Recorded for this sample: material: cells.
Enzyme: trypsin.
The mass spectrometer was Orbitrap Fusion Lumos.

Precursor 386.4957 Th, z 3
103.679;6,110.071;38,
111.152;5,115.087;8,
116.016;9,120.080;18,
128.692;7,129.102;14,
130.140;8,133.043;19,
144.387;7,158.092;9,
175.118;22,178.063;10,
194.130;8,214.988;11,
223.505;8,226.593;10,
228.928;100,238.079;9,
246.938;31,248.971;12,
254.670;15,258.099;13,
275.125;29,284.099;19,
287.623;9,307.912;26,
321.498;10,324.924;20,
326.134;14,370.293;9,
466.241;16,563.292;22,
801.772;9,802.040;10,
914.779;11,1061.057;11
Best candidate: HHC[Carbamidomethyl]C[Carbamidomethyl]PSGFR
ID confidence: almost certain, 99%
Calculated mass: 1156.4655 Da
Share of listed intensity explained: 28%
Bond coverage: 4 of 8
Precursor neutral mass: 1156.465 Da
Residues the ladder does not order: S6-F8
Labelled peaks: immonium H (110.07); immonium F (120.08); immonium C(cam) (133.04); y1-NH3 (158.09); y1 (175.12); b2 (275.13); y4 (466.24); y5 (563.29)